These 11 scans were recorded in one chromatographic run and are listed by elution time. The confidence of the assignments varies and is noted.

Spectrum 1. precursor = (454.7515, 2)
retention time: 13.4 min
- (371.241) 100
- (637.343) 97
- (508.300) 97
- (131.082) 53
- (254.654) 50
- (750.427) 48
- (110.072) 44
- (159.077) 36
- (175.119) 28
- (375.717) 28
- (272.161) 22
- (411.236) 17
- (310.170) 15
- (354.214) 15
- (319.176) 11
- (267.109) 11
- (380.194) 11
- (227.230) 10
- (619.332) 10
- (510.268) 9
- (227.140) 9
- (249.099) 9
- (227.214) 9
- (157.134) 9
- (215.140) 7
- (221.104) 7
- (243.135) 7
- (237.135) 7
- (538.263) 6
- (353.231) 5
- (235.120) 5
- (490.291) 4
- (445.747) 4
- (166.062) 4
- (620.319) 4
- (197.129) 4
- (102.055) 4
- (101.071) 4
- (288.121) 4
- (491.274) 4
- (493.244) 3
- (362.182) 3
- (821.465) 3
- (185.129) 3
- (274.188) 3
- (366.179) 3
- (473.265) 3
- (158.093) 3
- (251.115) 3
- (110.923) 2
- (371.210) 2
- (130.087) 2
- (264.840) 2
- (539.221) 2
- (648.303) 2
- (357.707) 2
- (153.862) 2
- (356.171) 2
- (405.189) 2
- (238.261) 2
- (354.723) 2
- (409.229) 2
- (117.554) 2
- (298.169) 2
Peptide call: SAIEHPVR 0.99
Elemental formula: C39H65N13O12
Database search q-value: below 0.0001
Neutral mass: 907.488 Da
Ions assigned: [(371.241, "y3"), (637.343, "y5"), (508.300, "y4"), (131.082, "a2"), (254.654, "y4++"), (750.427, "y6"), (110.072, "imm H"), (159.077, "b2"), (175.119, "y1"), (375.717, "y6++"), (272.161, "b3"), (411.236, "y7++"), (310.170, "y5-H2O++"), (354.214, "y3-NH3"), (319.176, "y5++"), (267.109, "EH internal"), (380.194, "IEH internal"), (619.332, "y5-H2O"), (510.268, "a5"), (249.099, "EH-H2O internal"), (157.134, "AI-CO internal"), (215.140, "IE-CO internal"), (243.135, "IE internal"), (538.263, "b5"), (353.231, "y3-H2O"), (235.120, "HP internal"), (490.291, "y4-H2O"), (445.747, "prec-H2O++"), (620.319, "y5-NH3"), (197.129, "PV internal"), (102.055, "imm E"), (491.274, "y4-NH3"), (362.182, "IEH-H2O internal"), (821.465, "y7"), (185.129, "AI internal"), (274.188, "y2"), (158.093, "y1-NH3")]

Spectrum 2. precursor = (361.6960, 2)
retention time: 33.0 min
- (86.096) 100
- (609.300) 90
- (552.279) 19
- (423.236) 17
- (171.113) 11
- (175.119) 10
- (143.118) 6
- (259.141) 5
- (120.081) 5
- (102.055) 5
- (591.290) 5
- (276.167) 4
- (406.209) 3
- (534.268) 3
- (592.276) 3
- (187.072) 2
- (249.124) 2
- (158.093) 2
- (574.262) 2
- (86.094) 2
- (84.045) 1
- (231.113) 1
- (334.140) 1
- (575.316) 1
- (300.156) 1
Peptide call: LGGFNSK 0.65
Neutral mass: 721.377 Da
Ions assigned: [(86.096, "imm L/I"), (609.300, "y6"), (552.279, "y5"), (171.113, "b2"), (143.118, "a2"), (120.081, "imm F"), (591.290, "y6-H2O"), (534.268, "y5-H2O"), (592.276, "y6-NH3")]

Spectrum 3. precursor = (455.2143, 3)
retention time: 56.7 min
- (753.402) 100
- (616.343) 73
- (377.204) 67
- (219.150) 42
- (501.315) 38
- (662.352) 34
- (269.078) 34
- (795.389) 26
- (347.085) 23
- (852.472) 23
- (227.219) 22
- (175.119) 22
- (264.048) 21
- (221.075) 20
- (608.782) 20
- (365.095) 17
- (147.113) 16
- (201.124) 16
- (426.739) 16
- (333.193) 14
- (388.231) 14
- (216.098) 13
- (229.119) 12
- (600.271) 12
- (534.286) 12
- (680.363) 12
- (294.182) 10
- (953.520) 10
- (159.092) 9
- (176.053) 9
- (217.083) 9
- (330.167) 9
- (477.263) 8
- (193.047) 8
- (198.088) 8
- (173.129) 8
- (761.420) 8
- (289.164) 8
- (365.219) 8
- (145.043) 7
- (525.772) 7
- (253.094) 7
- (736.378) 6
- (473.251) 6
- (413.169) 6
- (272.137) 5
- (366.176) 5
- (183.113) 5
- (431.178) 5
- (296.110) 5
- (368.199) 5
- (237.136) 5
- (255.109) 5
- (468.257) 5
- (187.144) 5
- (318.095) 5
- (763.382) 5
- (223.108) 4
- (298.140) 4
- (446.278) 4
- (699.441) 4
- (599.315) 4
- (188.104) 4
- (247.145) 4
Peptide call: FC[+45.9877]NTVHDIVNR 0.90
Neutral mass: 1362.621 Da
Ions assigned: [(753.402, "y6"), (616.343, "y5"), (377.204, "y6++"), (501.315, "y4"), (269.078, "a2"), (347.085, "C[+45.9877]NT-H2O internal"), (852.472, "y7"), (175.119, "y1"), (264.048, "C[+45.9877]N internal"), (608.782, "y10++"), (365.095, "C[+45.9877]NT internal"), (201.124, "TV internal"), (426.739, "y7++"), (388.231, "y3"), (216.098, "NT internal"), (229.119, "DI internal"), (600.271, "y10-NH3++"), (534.286, "y9++"), (953.520, "y8"), (477.263, "y8++"), (198.088, "NT-H2O internal"), (173.129, "TV-CO internal"), (289.164, "y2"), (525.772, "y9-NH3++"), (253.094, "HD internal"), (736.378, "y6-NH3"), (272.137, "y2-NH3"), (366.176, "HDI internal"), (183.113, "TV-H2O internal"), (368.199, "y6-H2O++"), (237.136, "VH internal"), (468.257, "y8-H2O++"), (599.315, "y5-NH3"), (188.104, "NT-CO internal")]

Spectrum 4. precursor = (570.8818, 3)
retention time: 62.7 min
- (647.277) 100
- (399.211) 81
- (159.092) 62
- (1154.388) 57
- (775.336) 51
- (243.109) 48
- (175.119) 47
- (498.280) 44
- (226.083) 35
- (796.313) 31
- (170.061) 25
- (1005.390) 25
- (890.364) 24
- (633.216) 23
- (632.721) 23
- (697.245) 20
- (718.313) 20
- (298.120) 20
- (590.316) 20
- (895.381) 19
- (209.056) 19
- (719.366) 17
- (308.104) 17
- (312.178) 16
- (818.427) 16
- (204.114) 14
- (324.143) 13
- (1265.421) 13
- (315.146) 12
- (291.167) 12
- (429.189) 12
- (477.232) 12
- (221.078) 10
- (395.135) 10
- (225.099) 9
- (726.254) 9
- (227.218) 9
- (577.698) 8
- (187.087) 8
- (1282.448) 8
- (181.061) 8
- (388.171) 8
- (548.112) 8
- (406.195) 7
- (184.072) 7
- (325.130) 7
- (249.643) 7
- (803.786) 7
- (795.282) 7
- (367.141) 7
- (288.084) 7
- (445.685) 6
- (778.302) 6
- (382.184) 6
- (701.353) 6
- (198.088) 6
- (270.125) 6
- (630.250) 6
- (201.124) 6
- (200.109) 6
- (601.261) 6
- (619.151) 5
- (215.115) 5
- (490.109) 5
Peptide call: NQWQC[+45.9877]DDGAC[+45.9877]VSHR 0.90
Neutral mass: 1709.624 Da
Ions assigned: [(647.277, "y5"), (399.211, "y3"), (159.092, "imm W"), (1154.388, "y10"), (775.336, "y7"), (243.109, "b2"), (175.119, "y1"), (498.280, "y4"), (226.083, "b2-NH3"), (1005.390, "y9"), (890.364, "y8"), (633.216, "y11-NH3++"), (632.721, "y11-H2O++"), (718.313, "y6"), (312.178, "y2"), (324.143, "y5++"), (1265.421, "y11-NH3"), (315.146, "QW internal"), (429.189, "b3"), (225.099, "b2-H2O"), (726.254, "y12-NH3++"), (577.698, "y10++"), (1282.448, "y11"), (388.171, "y7++"), (249.643, "y4++"), (288.084, "DDG internal"), (445.685, "y8++"), (382.184, "y3-NH3"), (630.250, "y5-NH3"), (200.109, "y3++"), (215.115, "a2")]

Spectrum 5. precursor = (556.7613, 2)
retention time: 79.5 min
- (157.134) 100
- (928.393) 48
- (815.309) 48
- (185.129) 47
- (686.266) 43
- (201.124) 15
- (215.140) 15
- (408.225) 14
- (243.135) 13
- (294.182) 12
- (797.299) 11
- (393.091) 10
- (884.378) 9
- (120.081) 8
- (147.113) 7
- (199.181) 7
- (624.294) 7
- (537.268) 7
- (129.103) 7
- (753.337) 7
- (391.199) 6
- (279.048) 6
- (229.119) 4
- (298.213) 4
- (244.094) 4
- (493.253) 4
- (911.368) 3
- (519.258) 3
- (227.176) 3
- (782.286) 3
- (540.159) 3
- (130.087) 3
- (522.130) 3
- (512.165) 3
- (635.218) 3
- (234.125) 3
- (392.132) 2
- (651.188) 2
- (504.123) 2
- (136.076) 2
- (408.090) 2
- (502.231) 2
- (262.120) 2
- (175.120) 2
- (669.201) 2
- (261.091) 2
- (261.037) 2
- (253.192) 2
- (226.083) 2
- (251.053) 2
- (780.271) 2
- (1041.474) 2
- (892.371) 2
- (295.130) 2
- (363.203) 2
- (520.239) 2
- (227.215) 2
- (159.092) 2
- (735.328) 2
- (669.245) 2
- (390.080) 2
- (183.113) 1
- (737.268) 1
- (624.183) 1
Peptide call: ALLEC[+45.9877]ENFK 0.90
Neutral mass: 1111.508 Da
Ions assigned: [(157.134, "a2"), (928.393, "y7"), (815.309, "y6"), (185.129, "b2"), (686.266, "y5"), (215.140, "LE-CO internal"), (408.225, "y3"), (243.135, "LE internal"), (294.182, "y2"), (797.299, "y6-H2O"), (393.091, "C[+45.9877]EN internal"), (120.081, "imm F"), (147.113, "y1"), (199.181, "LL-CO internal"), (537.268, "y4"), (129.103, "y1-H2O"), (391.199, "y3-NH3"), (279.048, "EC[+45.9877] internal"), (298.213, "b3"), (244.094, "EN internal"), (911.368, "y7-NH3"), (519.258, "y4-H2O"), (227.176, "LL internal"), (540.159, "C[+45.9877]ENF internal"), (130.087, "y1-NH3"), (522.130, "EC[+45.9877]EN internal"), (234.125, "NF-CO internal"), (392.132, "LEC[+45.9877] internal"), (408.090, "EC[+45.9877]E internal"), (262.120, "NF internal"), (261.037, "EC[+45.9877]-H2O internal"), (226.083, "EN-H2O internal"), (251.053, "EC[+45.9877]-CO internal"), (1041.474, "y8"), (520.239, "y4-NH3"), (669.245, "y5-NH3"), (390.080, "EC[+45.9877]E-H2O internal")]

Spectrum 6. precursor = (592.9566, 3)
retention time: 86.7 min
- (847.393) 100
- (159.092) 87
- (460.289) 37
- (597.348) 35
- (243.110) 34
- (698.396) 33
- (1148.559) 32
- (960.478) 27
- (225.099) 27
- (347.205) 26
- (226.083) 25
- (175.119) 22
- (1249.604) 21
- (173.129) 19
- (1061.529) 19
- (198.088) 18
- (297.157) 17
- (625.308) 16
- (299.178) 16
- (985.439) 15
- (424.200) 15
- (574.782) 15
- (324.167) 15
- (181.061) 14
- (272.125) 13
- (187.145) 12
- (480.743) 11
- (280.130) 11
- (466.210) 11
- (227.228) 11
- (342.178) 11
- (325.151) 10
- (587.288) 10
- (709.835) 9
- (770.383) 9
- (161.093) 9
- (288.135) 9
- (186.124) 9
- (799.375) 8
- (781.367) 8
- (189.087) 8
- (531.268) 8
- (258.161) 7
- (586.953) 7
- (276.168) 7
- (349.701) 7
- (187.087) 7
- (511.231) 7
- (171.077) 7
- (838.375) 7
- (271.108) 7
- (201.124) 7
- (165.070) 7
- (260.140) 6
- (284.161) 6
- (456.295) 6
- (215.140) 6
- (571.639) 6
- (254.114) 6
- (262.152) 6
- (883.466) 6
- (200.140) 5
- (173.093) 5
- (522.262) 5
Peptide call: QNVWTSTIC[+45.9877]THLATR 0.90
Neutral mass: 1775.848 Da
Ions assigned: [(847.393, "y7"), (159.092, "imm W"), (460.289, "y4"), (597.348, "y5"), (243.110, "b2"), (698.396, "y6"), (1148.559, "y10"), (960.478, "y8"), (225.099, "b2-H2O"), (347.205, "y3"), (226.083, "b2-NH3"), (175.119, "y1"), (1249.604, "y11"), (1061.529, "y9"), (625.308, "y11++"), (299.178, "y5++"), (424.200, "y7++"), (574.782, "y10++"), (324.167, "b3-H2O"), (187.145, "TI-CO internal"), (480.743, "y8++"), (342.178, "b3"), (325.151, "b3-NH3"), (587.288, "prec-H2O+++ 13C"), (709.835, "y12-NH3++"), (161.093, "TS-CO internal"), (288.135, "WT internal"), (799.375, "b7-H2O"), (189.087, "TS internal"), (531.268, "y9++"), (586.953, "prec-H2O+++"), (276.168, "y2"), (349.701, "y6++"), (511.231, "b4-NH3"), (171.077, "TS-H2O internal"), (260.140, "WT-CO internal"), (215.140, "TI internal"), (173.093, "AT internal"), (522.262, "y9-H2O++")]

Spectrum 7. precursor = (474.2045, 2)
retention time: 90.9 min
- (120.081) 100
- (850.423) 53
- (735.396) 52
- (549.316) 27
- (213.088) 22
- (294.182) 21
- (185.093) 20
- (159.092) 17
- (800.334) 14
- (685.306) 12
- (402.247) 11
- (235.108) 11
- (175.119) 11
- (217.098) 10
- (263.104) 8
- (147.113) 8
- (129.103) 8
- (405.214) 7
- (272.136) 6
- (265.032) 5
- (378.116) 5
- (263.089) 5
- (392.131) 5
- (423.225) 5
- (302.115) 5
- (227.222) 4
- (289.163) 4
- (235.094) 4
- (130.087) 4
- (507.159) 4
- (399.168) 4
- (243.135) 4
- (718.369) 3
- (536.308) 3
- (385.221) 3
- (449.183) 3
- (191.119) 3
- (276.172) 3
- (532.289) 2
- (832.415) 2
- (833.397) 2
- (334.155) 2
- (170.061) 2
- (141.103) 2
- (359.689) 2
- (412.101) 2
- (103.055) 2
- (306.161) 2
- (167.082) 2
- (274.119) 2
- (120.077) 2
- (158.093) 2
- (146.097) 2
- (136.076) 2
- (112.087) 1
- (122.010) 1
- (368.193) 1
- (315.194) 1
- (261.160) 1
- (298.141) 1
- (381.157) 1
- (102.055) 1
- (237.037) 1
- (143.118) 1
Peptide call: FDC[+45.9877]LEFK 0.90
Neutral mass: 946.394 Da
Ions assigned: [(120.081, "imm F"), (294.182, "y2"), (800.334, "y6"), (685.306, "y5"), (235.108, "a2"), (263.104, "b2"), (147.113, "y1"), (129.103, "y1-H2O"), (405.214, "y3-H2O"), (378.116, "DC[+45.9877]L internal"), (392.131, "C[+45.9877]LE internal"), (423.225, "y3"), (130.087, "y1-NH3"), (507.159, "DC[+45.9877]LE internal"), (536.308, "y4"), (276.172, "y2-H2O"), (334.155, "y5-H2O++"), (412.101, "b3"), (102.055, "imm E")]

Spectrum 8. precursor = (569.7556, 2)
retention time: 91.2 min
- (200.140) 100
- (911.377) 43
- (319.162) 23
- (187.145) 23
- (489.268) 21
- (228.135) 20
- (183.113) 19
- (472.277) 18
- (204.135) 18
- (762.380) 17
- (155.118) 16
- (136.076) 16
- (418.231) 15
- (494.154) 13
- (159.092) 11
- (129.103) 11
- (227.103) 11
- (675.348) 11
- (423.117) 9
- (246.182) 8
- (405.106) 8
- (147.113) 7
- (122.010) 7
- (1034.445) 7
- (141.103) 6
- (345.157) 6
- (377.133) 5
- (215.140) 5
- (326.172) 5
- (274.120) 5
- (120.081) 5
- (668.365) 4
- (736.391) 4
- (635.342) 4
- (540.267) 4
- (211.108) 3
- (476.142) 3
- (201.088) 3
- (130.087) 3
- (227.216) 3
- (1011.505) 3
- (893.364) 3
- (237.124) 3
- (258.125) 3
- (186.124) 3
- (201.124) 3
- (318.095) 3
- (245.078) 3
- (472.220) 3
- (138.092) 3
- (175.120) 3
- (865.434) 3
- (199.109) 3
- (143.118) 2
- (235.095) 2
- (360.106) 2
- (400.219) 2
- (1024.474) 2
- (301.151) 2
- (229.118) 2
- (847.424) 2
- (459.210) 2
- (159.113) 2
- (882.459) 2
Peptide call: NLC[+45.9877]SWAVDGK 0.90
Neutral mass: 1137.497 Da
Ions assigned: [(200.140, "a2"), (911.377, "y8"), (319.162, "y3"), (489.268, "y5"), (228.135, "b2"), (204.135, "y2"), (762.380, "y7"), (418.231, "y4"), (494.154, "C[+45.9877]SWA internal"), (159.092, "imm W"), (129.103, "y1-H2O"), (675.348, "y6"), (423.117, "C[+45.9877]SW internal"), (405.106, "C[+45.9877]SW-H2O internal"), (147.113, "y1"), (345.157, "SWA internal"), (377.133, "b3"), (274.120, "SW internal"), (211.108, "b2-NH3"), (130.087, "y1-NH3"), (893.364, "y8-H2O"), (258.125, "WA internal"), (186.124, "y2-H2O"), (472.220, "WAVD internal"), (360.106, "b3-NH3"), (400.219, "y4-H2O"), (301.151, "y3-H2O")]

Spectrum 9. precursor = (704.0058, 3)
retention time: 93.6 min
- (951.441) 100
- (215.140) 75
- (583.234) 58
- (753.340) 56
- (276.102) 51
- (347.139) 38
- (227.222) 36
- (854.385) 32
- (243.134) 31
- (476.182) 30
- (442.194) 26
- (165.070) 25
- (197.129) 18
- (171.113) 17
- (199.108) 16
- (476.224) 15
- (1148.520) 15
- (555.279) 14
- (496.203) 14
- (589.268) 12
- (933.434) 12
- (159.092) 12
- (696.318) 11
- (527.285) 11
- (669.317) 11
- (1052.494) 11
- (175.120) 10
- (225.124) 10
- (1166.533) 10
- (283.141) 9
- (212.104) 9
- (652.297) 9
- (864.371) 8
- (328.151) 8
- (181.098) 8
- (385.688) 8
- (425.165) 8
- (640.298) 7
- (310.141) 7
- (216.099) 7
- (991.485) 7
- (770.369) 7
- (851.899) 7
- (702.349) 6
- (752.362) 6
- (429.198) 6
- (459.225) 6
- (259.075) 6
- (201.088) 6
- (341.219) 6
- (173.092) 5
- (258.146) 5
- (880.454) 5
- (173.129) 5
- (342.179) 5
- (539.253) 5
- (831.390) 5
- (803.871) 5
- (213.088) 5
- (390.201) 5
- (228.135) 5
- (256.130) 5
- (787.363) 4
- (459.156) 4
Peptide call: EIFPTENLNTPTGISATC[+45.9877]R 0.90
Neutral mass: 2108.996 Da
Ions assigned: [(951.441, "y9"), (215.140, "a2"), (583.234, "y5"), (753.340, "y7"), (854.385, "y8"), (243.134, "b2"), (442.194, "PTEN internal"), (171.113, "GI internal"), (199.108, "PT internal"), (476.224, "y9++"), (1148.520, "y11-H2O"), (555.279, "PTENL internal"), (496.203, "y4"), (933.434, "y9-H2O"), (696.318, "y6"), (527.285, "PTGISA internal"), (669.317, "PTENLN internal"), (1052.494, "y10"), (175.120, "y1"), (225.124, "b2-H2O"), (1166.533, "y11"), (328.151, "PTE internal"), (181.098, "PT-H2O internal"), (425.165, "y3"), (310.141, "PTE-H2O internal"), (216.099, "NT internal"), (851.899, "y16-H2O++"), (173.092, "AT internal"), (258.146, "GIS internal"), (342.179, "NLN internal"), (831.390, "b7"), (803.871, "y15-NH3++"), (213.088, "y3++"), (390.201, "b3"), (228.135, "NL internal"), (256.130, "PTG internal")]

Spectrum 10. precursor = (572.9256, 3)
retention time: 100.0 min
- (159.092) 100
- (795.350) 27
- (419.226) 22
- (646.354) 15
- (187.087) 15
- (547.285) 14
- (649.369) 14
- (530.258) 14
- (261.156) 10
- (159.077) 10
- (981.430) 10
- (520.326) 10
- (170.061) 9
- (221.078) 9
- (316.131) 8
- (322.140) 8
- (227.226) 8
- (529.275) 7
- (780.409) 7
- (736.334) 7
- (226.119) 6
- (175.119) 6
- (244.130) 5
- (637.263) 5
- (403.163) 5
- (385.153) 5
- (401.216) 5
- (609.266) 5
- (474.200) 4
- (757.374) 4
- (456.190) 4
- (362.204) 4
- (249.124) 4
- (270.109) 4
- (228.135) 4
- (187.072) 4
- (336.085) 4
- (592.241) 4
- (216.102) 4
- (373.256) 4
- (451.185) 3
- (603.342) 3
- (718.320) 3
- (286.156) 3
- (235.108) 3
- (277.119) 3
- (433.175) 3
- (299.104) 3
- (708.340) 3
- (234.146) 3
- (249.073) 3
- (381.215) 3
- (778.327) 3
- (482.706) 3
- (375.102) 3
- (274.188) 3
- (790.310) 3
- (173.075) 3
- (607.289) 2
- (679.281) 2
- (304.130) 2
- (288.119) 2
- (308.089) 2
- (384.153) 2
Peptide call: WESAYVWC[+45.9877]VQGTNK 0.90
Neutral mass: 1715.755 Da
Ions assigned: [(159.092, "imm W"), (795.350, "y7"), (419.226, "y4"), (646.354, "y6"), (547.285, "y5"), (530.258, "y5-NH3"), (261.156, "y2"), (159.077, "SA internal"), (981.430, "y8"), (221.078, "C[+45.9877]V-CO internal"), (316.131, "b2"), (322.140, "SAY internal"), (529.275, "y5-H2O"), (736.334, "b6"), (244.130, "y2-NH3"), (637.263, "b5"), (403.163, "b3"), (385.153, "b3-H2O"), (401.216, "y4-H2O"), (609.266, "a5"), (474.200, "b4"), (456.190, "b4-H2O"), (362.204, "y3"), (270.109, "ESA-H2O internal"), (228.135, "VQ internal"), (336.085, "WC[+45.9877] internal"), (451.185, "ESAY internal"), (718.320, "b6-H2O"), (286.156, "VW internal"), (235.108, "AY internal"), (708.340, "a6"), (249.073, "C[+45.9877]V internal"), (778.327, "y7-NH3"), (482.706, "y8-NH3++"), (304.130, "SAY-H2O internal"), (288.119, "ESA internal"), (308.089, "WC[+45.9877]-CO internal")]

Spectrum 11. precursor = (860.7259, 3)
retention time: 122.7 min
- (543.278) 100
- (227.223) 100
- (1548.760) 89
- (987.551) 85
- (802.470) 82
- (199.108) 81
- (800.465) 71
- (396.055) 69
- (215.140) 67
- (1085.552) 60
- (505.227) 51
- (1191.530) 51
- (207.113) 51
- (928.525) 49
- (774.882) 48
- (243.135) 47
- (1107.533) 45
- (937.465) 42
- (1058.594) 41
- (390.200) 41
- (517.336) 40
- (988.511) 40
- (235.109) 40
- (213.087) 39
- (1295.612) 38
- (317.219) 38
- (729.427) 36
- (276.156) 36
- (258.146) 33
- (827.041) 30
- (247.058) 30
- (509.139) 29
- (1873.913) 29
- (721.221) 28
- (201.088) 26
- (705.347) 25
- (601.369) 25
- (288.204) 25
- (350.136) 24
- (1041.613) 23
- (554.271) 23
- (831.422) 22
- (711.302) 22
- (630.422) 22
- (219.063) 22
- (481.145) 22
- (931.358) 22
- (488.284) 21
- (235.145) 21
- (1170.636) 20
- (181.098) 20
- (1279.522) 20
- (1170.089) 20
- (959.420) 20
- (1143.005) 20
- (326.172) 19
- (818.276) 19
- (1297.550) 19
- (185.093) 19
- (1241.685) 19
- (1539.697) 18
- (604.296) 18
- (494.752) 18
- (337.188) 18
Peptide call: AYDPTYFTVDC[+45.9877]AEAGQGDISIGIK 0.90
Neutral mass: 2579.156 Da
Ions assigned: [(987.551, "y10"), (802.470, "y8"), (207.113, "a2"), (1058.594, "y11"), (517.336, "y5"), (235.109, "b2"), (317.219, "y3"), (350.136, "b3"), (711.302, "b6"), (630.422, "y6"), (959.420, "b8")]
Probable second peptide in the scan: LEGDSTELHDQIAELQAQIAELR (3+, m/z 860.43): b2 243.135, y2 288.204, y4 488.284, y5 601.369, y6 729.427, y7 800.465, y8 928.525, y9 1041.613, y11 1241.685

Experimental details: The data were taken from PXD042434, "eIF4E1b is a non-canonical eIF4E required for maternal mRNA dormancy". Derived from Danio rerio. The study asks how the germline-specific cap-binding protein eIF4E1b stores and represses maternal mRNAs in zebrafish. Interaction partners were identified by anti-GFP immunoprecipitation with mass spectrometry from oocytes and embryos expressing GFP-tagged eIF4E1b or eIF4E1c, with wild-type lysates as bead controls. TMT proteomics of embryo stages and proteomics of mutant gonads were also performed. Enzyme: trypsin. MS/MS fragmentation: HCD.